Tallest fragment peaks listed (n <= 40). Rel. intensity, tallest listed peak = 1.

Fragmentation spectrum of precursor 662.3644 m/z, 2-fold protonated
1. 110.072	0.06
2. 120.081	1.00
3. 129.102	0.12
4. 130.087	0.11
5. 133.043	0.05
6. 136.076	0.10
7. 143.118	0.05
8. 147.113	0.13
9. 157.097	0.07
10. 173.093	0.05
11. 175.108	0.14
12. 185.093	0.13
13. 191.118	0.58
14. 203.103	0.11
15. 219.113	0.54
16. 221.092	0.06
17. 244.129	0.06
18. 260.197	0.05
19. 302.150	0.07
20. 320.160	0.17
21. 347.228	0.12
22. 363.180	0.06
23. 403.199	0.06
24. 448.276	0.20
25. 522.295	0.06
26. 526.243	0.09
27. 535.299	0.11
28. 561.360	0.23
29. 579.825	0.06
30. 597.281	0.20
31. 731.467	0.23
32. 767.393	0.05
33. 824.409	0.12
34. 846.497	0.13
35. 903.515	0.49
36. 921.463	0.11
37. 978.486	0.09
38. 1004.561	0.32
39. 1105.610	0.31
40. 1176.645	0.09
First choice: FATTGDGILTSLK (confidence 99%)
Theoretical neutral mass: 1322.7082 Da
Precursor error: +4.6 ppm
Backbone bonds with an ion: 11 of 12
Protein: Phosphoglucosamine mutase (glmM, B0MGA4)
Position in protein: 341-353
Organism: Anaerostipes caccae
Fragment ions: Imm-F 120.081 | y1-H2O 129.102 | y1-NH3 130.087 | y1 147.113 | int(AT) 173.093 | int(TT-CO) 175.108 | int(TT-H2O) 185.093 | a2 191.118 | int(TT) 203.103 | b2 219.113 | y2 260.197 | b3-H2O 302.150 | b3 320.160 | y3 347.228 | b4-H2O 403.199 | y4 448.276 | y5 561.360 | y12-H2O 2+ 579.825 | y7 731.467 | y8 846.497 | y9 903.515 | y10 1004.561 | y11 1105.610 | y12 1176.645
Likely co-fragmented peptide: YGVLGQETC(+57.02)GPGGIAYGMR, charge 3, m/z 662.65; its peaks: b2 221.092 | y3 363.180 | y4 526.243 | y5 597.281 | y8 824.409 | y9 921.463 | y10 978.486

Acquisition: The study covers Anaerostipes caccae and Pseudoramibacter alactolyticus. Conditions of this sample: material: cells; time: mid-exponential phase. Peptides were produced with trypsin as the protease. Instrument: Q Exactive, HCD.